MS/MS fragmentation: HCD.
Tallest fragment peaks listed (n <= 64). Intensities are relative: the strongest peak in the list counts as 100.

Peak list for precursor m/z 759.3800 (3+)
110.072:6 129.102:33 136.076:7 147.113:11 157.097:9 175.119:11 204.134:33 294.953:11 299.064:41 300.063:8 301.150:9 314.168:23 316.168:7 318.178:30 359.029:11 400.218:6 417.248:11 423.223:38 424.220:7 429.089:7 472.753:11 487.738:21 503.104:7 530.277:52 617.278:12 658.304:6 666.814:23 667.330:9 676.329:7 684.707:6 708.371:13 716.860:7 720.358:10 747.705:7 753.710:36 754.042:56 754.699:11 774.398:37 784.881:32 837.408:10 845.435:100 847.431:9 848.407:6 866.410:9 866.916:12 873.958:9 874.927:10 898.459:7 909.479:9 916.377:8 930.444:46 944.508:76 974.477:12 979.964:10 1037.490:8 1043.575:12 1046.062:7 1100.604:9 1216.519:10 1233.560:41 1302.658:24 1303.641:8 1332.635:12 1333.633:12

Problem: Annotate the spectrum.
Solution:
mz,ion
147.113,y1 +K
204.134,y2 +G
318.178,y3 +N
417.248,y4 +V
708.371,y6 +YQ
837.408,y7 +E
974.477,y8 +H
487.738,y8^2
1233.560,y11 +GSD
617.278,y11^2
1332.635,y12 +V
666.814,y12^2
530.277,b4
314.168,b5^2 +P
774.398,b6 +F
845.435,b7 +A
423.223,b7^2
944.508,b8 +V
472.753,b8^2
1043.575,b9 +V
1100.604,b10 +G
1302.658,b12 +SD
720.358,b13^2 +H
784.881,b14^2 +E
866.410,b15^2 +Y
930.444,b16^2 +Q
979.964,b17^2 +V
129.102,y1-H2O
301.150,y3-NH3
400.218,y4-NH3
1216.519,y11-NH3
658.304,y12-NH3^2
753.710,parent-NH3^3
157.097,int(VG)
316.168,int(PFA)
110.072,imm. H
136.076,imm. Y
754.042,parent-NH3^3 iso1
866.916,b15^2 iso1
1333.633,y12 iso1

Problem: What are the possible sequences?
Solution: REMIPFAVVGSDHEYQVNGK (prob. 99%)

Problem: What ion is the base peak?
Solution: Assignment for m/z 845.435: b7, i.e. the first 7 residues (REMIPFA), charge 1+.

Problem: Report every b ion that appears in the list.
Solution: b4, b5, b6, b7, b8, b9, b10, b12, b13, b14, b15, b16 and b17.

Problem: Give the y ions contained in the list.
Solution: y1, y2, y3, y4, y6, y7, y8, y11 and y12.

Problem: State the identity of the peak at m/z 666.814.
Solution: m/z 666.814 is identified as y12^2, representing the last 12 residues (VGSDHEYQVNGK), charge 2+.